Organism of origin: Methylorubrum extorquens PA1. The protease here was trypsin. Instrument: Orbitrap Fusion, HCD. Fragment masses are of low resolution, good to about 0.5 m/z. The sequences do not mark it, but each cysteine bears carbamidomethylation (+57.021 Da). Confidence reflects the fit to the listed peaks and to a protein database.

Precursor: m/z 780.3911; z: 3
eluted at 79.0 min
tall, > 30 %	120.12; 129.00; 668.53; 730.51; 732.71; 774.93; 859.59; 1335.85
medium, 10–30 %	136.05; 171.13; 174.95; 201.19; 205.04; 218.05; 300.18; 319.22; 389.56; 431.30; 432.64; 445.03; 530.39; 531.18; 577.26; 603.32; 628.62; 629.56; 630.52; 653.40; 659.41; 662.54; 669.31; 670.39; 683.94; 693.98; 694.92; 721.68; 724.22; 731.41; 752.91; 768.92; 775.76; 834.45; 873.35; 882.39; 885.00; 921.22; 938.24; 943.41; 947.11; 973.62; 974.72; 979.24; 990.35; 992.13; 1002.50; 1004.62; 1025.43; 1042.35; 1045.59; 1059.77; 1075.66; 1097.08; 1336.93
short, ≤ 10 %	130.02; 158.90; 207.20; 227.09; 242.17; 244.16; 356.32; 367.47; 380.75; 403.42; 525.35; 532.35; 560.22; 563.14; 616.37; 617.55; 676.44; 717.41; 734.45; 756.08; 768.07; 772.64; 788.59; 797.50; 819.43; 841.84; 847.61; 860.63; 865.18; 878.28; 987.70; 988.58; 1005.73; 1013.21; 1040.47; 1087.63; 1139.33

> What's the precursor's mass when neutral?
2338.151 Da, calculated as (m/z − 1.00728) × 3.

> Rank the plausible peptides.
1) FGNEEWLKPYTDETVQALAK - 99%

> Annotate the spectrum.
732.71 y13++ | 120.12 imm(F) | 1335.85 y12 | 730.51 y7 | 668.53 y12++ | 859.59 y8 | 882.39 y15++ | 577.26 b5 | 205.04 b2 | 1336.93 y12 iso1 | 974.72 y9 | 530.39 y5 | 218.05 y2 | 1075.66 y10 | 1004.62 b8 | 136.05 imm(Y) | 319.22 b3 | 731.41 y7 iso1 | 860.63 y8 iso1 | 1005.73 b8 iso1 | 560.22 b5-NH3

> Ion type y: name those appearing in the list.
y2, y5, y7, y8, y9, y10, y12, y13 and y15.

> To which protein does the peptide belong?
Ferrochelatase (hemH, A0AAX3WL88), residues 269 to 288.

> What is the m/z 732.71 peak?
m/z 732.71 = y13++; the last 13 residues (KPYTDETVQALAK), charge 2+.

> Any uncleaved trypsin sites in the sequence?
Zero.